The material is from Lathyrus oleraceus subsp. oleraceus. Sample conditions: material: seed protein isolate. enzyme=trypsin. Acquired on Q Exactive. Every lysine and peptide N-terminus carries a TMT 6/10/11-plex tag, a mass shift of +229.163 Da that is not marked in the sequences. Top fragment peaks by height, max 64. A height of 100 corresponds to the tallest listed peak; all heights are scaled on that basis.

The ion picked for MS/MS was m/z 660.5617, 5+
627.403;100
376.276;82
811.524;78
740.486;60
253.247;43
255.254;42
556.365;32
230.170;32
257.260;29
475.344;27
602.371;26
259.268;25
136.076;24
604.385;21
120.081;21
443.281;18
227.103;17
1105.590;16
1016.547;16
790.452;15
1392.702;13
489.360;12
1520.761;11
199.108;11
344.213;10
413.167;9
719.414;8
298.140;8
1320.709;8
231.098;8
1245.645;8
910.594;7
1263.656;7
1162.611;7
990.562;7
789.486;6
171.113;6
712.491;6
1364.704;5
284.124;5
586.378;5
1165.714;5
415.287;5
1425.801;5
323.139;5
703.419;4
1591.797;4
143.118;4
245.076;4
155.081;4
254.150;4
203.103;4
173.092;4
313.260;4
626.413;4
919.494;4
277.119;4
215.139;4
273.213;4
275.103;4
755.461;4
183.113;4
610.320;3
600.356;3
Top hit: SKDSNDGTEQALVAELNALEEHLK
Estimated probability: 99%
Monoisotopic mass: 3297.7661 Da; Precursor error: +1.8 ppm; Bonds covered: 12 of 23; Observed mass: 3297.772 Da
Peak assignments:
627.403;100 <?>
376.276;82 <y(1)>
811.524;78 <?>
740.486;60 <?>
253.247;43 <?>
255.254;42 <?>
556.365;32 <?>
230.170;32 <whole tag>
257.260;29 <?>
475.344;27 <?>
602.371;26 <?>
259.268;25 <?>
136.076;24 <?>
604.385;21 <?>
120.081;21 <?>
443.281;18 <?>
227.103;17 <?>
1105.590;16 <b(6)>
1016.547;16 <?>
790.452;15 <?>
1392.702;13 <b(9)>
489.360;12 <y(2)>
1520.761;11 <b(10)>
199.108;11 <?>
344.213;10 <?>
413.167;9 <?>
719.414;8 <?>
298.140;8 <?>
1320.709;8 <?>
231.098;8 <?>
1245.645;8 <b(8)-H2O>
910.594;7 <?>
1263.656;7 <b(8)>
1162.611;7 <b(7)>
990.562;7 <b(5)>
789.486;6 <b(3)>
171.113;6 <?>
712.491;6 <?>
1364.704;5 <a(9)>
284.124;5 <?>
586.378;5 <?>
1165.714;5 <?>
415.287;5 <?>
1425.801;5 <?>
323.139;5 <?>
703.419;4 <?>
1591.797;4 <b(11)>
143.118;4 <?>
245.076;4 <?>
155.081;4 <?>
254.150;4 <?>
203.103;4 <?>
173.092;4 <?>
313.260;4 <?>
626.413;4 <y(3)>
919.494;4 <?>
277.119;4 <?>
215.139;4 <?>
273.213;4 <?>
275.103;4 <?>
755.461;4 <y(4)>
183.113;4 <?>
610.320;3 <?>
600.356;3 <?>
Probably co-isolated: NVLAIAVATEYSYPEADEVK/4 at m/z 660.86, with b(2) 443.281, y(2) 475.344, b(3) 556.365, y(3) 604.385, b(4) 627.403, y(4) 719.414, b(5) 740.486, y(5) 790.452, b(6) 811.524, b(7) 910.594, y(6) 919.494, y(7) 1016.547